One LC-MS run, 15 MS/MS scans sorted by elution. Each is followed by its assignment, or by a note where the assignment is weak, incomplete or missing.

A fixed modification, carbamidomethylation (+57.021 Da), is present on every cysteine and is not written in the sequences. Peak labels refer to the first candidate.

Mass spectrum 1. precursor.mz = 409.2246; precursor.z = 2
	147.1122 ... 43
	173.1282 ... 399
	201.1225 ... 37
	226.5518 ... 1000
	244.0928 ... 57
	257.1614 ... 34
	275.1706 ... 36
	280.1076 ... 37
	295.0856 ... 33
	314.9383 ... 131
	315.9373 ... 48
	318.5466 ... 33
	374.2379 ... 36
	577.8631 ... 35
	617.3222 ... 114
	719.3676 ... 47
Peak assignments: 147.1122 -> y1 +K, 275.1706 -> y2 +Q, 374.2379 -> y3 +V, 617.3222 -> y5 +EN, 201.1225 -> b2 +SI, 257.1614 -> y2-H2O, 173.1282 -> a2
Sequence: SIENVQK [70%]

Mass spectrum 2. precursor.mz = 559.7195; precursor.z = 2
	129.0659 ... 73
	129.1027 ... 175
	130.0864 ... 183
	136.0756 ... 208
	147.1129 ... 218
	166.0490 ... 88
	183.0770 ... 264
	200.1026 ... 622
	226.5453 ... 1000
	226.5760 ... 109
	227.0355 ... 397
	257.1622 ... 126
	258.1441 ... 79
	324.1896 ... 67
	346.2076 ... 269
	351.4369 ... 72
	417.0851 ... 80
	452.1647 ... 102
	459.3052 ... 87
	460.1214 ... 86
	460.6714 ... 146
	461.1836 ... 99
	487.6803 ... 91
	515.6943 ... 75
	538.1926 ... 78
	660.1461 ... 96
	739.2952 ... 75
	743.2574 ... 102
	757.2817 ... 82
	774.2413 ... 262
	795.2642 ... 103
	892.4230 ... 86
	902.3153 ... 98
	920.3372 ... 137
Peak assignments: nothing assigned
Sequence: no peptide assigned

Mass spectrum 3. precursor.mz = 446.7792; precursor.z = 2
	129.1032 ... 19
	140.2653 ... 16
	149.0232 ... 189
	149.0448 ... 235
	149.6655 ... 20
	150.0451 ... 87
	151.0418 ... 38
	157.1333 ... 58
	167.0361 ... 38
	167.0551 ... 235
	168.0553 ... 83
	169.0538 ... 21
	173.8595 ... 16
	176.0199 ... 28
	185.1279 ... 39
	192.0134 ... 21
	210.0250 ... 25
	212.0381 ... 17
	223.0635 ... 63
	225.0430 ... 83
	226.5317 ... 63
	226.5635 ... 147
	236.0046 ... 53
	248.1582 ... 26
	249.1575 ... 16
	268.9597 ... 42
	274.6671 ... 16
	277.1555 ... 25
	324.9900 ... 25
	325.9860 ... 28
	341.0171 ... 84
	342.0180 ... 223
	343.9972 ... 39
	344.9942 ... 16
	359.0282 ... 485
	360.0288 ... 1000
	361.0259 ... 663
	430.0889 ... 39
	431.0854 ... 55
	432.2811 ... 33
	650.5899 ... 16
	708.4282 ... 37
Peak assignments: 248.1582 -> y2 +TK, 432.2811 -> y4 +IA, 708.4282 -> y6 +LY, 185.1279 -> b2 +LA, 129.1032 -> y1-H2O, 157.1333 -> a2
Sequence: LALYIATK [85%]
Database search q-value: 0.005
From protein: Carbohydrate ABC transporter substrate-binding protein, CUT1 family (SAMN02745226_01499, A0A1M7T3M6)
Location: 324-331
Stretches of unproven order: L1-A2, L3-Y4, I5-A6, T7-K8

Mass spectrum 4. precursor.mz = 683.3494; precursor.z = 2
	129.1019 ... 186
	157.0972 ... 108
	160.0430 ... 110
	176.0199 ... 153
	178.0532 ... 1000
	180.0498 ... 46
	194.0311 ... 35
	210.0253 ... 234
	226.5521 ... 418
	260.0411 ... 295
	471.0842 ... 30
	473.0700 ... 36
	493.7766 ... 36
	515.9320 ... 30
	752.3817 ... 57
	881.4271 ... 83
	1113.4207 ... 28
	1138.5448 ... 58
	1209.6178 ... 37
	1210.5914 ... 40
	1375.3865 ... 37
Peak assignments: 752.3817 -> y6, 881.4271 -> y7 +E, 157.0972 -> b2 +GV, 129.1019 -> a2
Sequence: GVAGSIEYDDVIK [90%]
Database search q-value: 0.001
From protein: pullulanase (SAMN02745226_01918, A0A1M7TEW2)
Location: 622-634
Stretches of unproven order: G1-V2, A3-I6, Y8-K13

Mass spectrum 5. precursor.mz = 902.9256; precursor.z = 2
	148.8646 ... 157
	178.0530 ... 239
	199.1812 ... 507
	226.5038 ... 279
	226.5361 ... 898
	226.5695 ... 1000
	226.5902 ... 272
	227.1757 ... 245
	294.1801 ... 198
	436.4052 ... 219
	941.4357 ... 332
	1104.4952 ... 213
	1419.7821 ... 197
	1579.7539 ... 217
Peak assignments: 294.1801 -> y2 +FK, 941.4357 -> y8, 1104.4952 -> y9 +Y, 227.1757 -> b2 +IL, 199.1812 -> a2
Sequence: ILTSGDNYNTM[Oxidation]DGLFK [90%]
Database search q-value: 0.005
From protein: Carbohydrate ABC transporter substrate-binding protein, CUT1 family (SAMN02745226_01831, A0A1M7TCI3)
Location: 223-238
Stretches of unproven order: T3-N7, N9-L14, F15-K16

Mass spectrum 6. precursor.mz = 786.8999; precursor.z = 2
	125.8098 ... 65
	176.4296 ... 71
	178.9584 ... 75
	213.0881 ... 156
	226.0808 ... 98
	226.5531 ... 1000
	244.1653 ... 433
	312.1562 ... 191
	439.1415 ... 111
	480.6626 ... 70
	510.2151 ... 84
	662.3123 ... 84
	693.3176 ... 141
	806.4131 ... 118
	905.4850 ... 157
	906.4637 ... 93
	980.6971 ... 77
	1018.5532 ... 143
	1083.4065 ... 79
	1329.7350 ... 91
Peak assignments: 244.1653 -> y2 +PK, 693.3176 -> y7, 806.4131 -> y8 +I, 905.4850 -> y9 +V, 1018.5532 -> y10 +I, 226.0808 -> b2-H2O, 439.1415 -> b4-NH3, 312.1562 -> int. PDV
Sequence: QDPDVIVIGGYGDPK [90%]
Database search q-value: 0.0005
From protein: Iron complex transport system substrate-binding protein (SAMN02745226_00673, A0A1M7SAG2)
Location: 232-246
Stretches of unproven order: Q1-V5, G9-D13, P14-K15

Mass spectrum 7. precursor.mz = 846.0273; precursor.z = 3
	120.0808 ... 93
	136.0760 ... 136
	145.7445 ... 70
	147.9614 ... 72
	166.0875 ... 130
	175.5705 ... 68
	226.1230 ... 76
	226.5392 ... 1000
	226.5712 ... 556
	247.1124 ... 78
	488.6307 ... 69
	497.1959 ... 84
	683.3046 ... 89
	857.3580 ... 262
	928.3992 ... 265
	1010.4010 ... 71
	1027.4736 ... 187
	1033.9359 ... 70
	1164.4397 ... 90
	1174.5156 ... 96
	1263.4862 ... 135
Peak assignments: 683.3046 -> y6, 857.3580 -> y8 +SS, 928.3992 -> y9 +A, 1027.4736 -> y10 +V, 1174.5156 -> y11 +M[Oxidation], 497.1959 -> b4, 1164.4397 -> b10, 1263.4862 -> b11 +V, 120.0808 -> imm(F), 136.0760 -> imm(Y)
Sequence: YAFDYAM[Oxidation]DNGVVM[Oxidation]VASSGNDYSK [90%]
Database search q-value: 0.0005
From protein: Serine protease, subtilisin family (SAMN02745226_01890, A0A1M7TDR3)
Location: 311-333
Stretches of unproven order: Y1-D4, Y5-G10, G18-K23

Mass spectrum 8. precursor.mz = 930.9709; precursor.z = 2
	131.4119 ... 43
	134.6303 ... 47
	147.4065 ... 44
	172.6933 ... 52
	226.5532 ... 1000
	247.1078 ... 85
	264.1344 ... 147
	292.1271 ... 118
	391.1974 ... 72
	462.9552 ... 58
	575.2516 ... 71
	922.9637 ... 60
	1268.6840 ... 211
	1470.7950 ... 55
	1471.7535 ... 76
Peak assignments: 1268.6840 -> y11, 292.1271 -> b2 +QY, 391.1974 -> b3 +V, 575.2516 -> b5-H2O, 264.1344 -> a2
Sequence: QYVSDPDNNLDQIVLK [60%]

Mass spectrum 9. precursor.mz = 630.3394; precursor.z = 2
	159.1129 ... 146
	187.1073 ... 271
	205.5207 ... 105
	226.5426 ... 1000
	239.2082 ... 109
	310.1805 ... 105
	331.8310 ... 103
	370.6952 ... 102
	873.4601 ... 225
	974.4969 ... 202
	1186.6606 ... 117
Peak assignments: 310.1805 -> y2 +YK, 873.4601 -> y7, 974.4969 -> y8 +T, 187.1073 -> b2 +VS, 159.1129 -> a2
Sequence: VSVTGVMYLYK [90%]
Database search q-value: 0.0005
From protein: Nucleotide-binding protein (SAMN02745226_00304, A0A1M7RXR4)
Location: 167-177
Stretches of unproven order: V1-S2, G5-L9, Y10-K11

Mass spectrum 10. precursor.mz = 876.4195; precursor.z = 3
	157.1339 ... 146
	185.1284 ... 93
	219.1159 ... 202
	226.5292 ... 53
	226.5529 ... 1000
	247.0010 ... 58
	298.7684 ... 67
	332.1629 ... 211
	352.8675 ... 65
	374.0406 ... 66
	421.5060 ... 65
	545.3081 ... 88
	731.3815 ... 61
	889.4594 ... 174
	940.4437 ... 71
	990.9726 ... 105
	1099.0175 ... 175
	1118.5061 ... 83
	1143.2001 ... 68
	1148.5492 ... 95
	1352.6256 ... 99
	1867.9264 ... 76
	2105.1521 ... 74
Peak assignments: 545.3081 -> y5, 731.3815 -> y6 +W, 889.4594 -> y8 +GT, 1118.5061 -> y10 +ND, 1352.6256 -> y12 +SF, 940.4437 -> y18^2, 990.9726 -> y19^2 +T, 1099.0175 -> y21^2 +TD, 1148.5492 -> y22^2 +V, 185.1284 -> b2 +AI, 332.1629 -> b3 +M[Oxidation], 157.1339 -> a2
Sequence: AIM[Oxidation]VTDTGGLGDKSFNDGTWAGIER [90%]
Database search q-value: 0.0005
From protein: Nucleoside-binding protein (SAMN02745226_00224, A0A1M7RVM2)
Location: 22-46
Stretches of unproven order: A1-I2, T5-D6, G8-K13, S14-F15, N16-D17, G18-T19, A21-R25

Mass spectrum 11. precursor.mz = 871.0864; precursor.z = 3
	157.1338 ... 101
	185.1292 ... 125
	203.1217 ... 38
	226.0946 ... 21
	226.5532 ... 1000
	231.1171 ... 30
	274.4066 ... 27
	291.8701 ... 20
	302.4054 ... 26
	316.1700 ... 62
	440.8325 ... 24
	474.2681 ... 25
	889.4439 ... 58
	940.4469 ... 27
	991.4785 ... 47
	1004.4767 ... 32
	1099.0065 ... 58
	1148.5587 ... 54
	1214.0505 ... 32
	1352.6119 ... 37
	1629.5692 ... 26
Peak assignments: 474.2681 -> y4, 889.4439 -> y8, 1004.4767 -> y9 +D, 1352.6119 -> y12 +SFN, 940.4469 -> y18^2, 1099.0065 -> y21^2 +TDT, 1148.5587 -> y22^2 +V, 1214.0505 -> y23^2 +M, 185.1292 -> b2 +AI, 316.1700 -> b3 +M, 157.1338 -> a2
Sequence: AIMVTDTGGLGDKSFNDGTWAGIER [90%]
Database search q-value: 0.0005
From protein: Nucleoside-binding protein (SAMN02745226_00224, A0A1M7RVM2)
Location: 22-46
Stretches of unproven order: A1-I2, T5-T7, G8-K13, S14-N16, G18-A21, G22-R25

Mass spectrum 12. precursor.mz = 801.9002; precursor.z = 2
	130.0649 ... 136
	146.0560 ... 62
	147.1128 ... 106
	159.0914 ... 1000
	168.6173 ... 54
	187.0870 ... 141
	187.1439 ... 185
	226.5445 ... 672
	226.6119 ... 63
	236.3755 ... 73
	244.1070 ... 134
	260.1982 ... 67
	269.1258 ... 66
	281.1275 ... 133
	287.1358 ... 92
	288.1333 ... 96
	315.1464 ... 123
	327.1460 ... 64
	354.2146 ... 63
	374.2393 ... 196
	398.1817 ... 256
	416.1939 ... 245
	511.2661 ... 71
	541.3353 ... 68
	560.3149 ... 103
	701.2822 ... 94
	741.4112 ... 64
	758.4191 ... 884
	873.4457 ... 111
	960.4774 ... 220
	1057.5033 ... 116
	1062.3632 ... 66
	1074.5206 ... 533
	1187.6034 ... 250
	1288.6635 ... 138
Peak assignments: 147.1128 -> y1 +K, 260.1982 -> y2 +L, 374.2393 -> y3 +N, 560.3149 -> y4 +W, 758.4191 -> y6 +PT, 873.4457 -> y7 +D, 960.4774 -> y8 +S, 1074.5206 -> y9 +N, 1187.6034 -> y10 +I, 1288.6635 -> y11 +T, 315.1464 -> b3 +AGW, 416.1939 -> b4 +T, 1057.5033 -> y9-NH3, 398.1817 -> b4-H2O, 511.2661 -> b5-H2O, 244.1070 -> int. GW, 288.1333 -> int. WT, 159.0914 -> imm(W)
Sequence: AGWTINSDPTWNLK [99%]
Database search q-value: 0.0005
From protein: Uncharacterized protein (SAMN02745226_00382, A0A1M7S047)
Location: 429-442
Stretches of unproven order: A1-W3, P9-T10

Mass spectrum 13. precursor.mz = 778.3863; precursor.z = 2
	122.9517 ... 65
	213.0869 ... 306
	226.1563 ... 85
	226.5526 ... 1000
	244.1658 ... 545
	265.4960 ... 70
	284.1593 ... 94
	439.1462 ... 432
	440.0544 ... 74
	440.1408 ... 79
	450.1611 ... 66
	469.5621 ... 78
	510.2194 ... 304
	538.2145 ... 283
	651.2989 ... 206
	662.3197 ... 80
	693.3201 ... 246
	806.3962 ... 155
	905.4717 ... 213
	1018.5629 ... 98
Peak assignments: 244.1658 -> y2 +PK, 693.3201 -> y7, 905.4717 -> y9 +VI, 1018.5629 -> y10 +I, 439.1462 -> b4, 538.2145 -> b5 +V, 651.2989 -> b6 +I, 226.1563 -> y2-H2O, 510.2194 -> a5, 213.0869 -> int. DP
Sequence: [Gln->pyro-Glu]-QDPDVIVIGGYGDPK [90%]
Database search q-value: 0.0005
From protein: Iron complex transport system substrate-binding protein (SAMN02745226_00673, A0A1M7SAG2)
Location: 232-246
Stretches of unproven order: Q1-D4, V7-I8, G9-D13, P14-K15

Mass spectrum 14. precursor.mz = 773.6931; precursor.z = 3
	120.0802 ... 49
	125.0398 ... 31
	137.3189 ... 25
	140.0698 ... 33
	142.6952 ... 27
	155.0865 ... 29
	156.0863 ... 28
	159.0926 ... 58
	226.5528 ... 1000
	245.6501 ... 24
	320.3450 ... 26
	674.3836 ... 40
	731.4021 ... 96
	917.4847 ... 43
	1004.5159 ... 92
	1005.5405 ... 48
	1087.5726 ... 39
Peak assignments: 674.3836 -> y6, 731.4021 -> y7 +G, 917.4847 -> y8 +W, 1004.5159 -> y9 +S, 120.0802 -> imm(F), 159.0926 -> imm(W)
Sequence: ETSSSDVIAM[Oxidation]FMSWGGTLVER [30%] / ETSSSDVIAMFM[Oxidation]SWGGTLVER [30%]
The site of the modification is ambiguous.

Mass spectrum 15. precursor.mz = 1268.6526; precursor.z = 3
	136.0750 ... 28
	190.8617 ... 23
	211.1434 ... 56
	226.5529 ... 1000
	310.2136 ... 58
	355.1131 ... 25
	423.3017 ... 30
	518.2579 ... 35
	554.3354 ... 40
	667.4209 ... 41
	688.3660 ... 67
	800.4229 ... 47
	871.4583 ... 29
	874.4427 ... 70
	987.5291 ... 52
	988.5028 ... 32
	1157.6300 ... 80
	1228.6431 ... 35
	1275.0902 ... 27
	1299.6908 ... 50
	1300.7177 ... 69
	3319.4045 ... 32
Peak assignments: 518.2579 -> y5, 688.3660 -> y7 +AV, 874.4427 -> y8 +W, 987.5291 -> y9 +I, 1157.6300 -> y11 +GI, 1299.6908 -> y13 +AA, 554.3354 -> b5, 667.4209 -> b6 +I, 310.2136 -> int. PIV, 136.0750 -> imm(Y)
Sequence: IMPIVIFDDPALVGGNGYVGDDFVAAGIIWAVENGAK [60%]

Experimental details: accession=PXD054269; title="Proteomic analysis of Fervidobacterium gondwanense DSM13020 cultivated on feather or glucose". organism=Fervidobacterium gondwanense DSM 13020. Experimental condition: strain: DSM 13020; genome: CP126501. Digest: trypsin. Source instrument: Orbitrap Exploris 480.